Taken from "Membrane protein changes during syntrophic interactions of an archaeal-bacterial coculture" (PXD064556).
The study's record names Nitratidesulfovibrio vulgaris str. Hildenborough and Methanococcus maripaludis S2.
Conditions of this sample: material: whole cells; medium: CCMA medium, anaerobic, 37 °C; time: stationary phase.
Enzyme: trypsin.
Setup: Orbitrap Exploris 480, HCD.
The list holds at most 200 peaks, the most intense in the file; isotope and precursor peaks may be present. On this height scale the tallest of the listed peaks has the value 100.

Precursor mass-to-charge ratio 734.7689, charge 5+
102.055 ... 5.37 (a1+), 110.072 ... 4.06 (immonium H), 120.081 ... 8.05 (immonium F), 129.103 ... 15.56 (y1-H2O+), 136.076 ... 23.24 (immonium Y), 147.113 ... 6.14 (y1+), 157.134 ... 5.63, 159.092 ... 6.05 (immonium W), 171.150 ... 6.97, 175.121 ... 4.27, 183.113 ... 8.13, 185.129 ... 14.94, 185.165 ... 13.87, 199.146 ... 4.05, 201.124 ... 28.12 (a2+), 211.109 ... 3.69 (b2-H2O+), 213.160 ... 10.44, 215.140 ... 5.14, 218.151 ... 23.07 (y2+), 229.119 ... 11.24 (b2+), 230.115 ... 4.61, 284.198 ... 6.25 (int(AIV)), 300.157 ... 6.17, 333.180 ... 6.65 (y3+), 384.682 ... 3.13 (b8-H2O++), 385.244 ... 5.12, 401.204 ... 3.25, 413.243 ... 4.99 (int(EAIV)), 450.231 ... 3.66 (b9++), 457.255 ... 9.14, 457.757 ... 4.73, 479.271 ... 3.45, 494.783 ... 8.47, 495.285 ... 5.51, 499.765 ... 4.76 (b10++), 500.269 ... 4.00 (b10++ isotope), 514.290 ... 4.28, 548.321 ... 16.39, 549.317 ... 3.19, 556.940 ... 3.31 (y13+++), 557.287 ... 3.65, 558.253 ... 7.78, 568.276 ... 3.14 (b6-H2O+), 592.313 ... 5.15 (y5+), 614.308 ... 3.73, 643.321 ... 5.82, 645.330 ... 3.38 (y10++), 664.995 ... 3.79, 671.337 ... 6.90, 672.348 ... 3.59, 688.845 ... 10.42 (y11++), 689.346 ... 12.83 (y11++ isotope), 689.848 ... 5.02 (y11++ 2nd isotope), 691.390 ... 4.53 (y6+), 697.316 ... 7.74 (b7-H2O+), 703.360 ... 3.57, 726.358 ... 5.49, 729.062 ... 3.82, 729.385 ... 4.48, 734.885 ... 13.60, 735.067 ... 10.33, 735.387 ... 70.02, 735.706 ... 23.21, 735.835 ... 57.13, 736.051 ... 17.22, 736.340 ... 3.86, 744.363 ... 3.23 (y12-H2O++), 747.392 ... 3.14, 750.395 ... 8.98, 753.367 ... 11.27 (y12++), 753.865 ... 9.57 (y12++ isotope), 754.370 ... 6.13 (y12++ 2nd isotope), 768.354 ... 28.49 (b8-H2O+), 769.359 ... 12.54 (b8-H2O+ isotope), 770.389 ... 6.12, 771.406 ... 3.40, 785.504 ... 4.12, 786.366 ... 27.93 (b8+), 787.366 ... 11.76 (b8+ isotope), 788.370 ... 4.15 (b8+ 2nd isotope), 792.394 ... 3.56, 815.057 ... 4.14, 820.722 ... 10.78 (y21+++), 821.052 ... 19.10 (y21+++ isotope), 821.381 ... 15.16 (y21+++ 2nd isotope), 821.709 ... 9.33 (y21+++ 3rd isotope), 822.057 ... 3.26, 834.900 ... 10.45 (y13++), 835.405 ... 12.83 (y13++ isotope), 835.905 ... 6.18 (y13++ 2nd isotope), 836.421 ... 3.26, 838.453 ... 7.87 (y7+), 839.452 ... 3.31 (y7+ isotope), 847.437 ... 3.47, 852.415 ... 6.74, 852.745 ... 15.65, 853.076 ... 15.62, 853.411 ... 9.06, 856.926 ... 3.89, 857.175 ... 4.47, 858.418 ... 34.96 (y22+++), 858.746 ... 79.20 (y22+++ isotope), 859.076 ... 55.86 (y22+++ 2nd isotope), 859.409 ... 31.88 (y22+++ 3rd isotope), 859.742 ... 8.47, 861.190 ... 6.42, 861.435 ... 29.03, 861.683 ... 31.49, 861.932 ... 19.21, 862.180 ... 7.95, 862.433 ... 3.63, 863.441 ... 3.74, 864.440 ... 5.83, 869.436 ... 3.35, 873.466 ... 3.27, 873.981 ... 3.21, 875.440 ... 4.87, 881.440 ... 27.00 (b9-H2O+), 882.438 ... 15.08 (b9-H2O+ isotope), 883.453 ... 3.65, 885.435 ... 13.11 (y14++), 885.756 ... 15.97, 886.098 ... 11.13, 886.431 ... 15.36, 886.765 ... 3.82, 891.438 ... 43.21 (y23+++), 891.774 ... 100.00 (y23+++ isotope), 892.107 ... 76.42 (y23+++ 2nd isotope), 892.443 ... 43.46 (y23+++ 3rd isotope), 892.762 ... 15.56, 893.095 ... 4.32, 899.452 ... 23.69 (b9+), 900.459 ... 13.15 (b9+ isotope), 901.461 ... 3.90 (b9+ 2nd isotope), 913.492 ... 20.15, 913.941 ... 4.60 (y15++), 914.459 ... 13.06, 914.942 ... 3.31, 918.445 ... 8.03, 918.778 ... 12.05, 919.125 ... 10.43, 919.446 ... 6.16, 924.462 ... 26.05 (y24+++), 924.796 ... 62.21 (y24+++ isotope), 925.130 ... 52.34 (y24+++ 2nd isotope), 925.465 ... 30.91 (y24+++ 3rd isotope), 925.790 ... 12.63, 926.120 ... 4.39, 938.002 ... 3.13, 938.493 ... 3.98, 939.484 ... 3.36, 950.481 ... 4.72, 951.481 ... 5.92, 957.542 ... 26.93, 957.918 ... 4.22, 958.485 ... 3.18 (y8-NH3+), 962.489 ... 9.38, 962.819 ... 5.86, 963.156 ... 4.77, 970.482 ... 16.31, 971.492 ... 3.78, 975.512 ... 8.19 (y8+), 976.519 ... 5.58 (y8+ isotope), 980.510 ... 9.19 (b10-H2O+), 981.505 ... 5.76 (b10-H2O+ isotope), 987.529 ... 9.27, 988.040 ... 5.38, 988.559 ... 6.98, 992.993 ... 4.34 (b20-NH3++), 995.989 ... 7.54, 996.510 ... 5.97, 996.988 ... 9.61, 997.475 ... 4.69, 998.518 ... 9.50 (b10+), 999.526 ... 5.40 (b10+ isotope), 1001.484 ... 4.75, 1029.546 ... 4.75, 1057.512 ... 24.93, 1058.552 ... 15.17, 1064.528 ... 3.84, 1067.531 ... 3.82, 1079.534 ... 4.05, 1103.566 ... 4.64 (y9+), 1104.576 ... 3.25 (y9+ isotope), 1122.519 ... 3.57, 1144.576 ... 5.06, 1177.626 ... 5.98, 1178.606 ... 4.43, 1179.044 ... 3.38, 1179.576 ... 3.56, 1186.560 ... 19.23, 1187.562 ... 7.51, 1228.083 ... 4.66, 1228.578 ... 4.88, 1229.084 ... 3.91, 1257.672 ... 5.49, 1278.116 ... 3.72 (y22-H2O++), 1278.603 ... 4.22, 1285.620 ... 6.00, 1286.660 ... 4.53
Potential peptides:
- EVGGKDEAIVVISRDTSSGTYESWQHFVMKDAK | high
Modifications: none | Chemical formula: C160H249N43O54S | Calculated monoisotopic mass: 3668.7781 Da | From protein: Phosphate-binding protein (pstS, Q728X5) | Location: 138-170 | Organism: Nitratidesulfovibrio vulgaris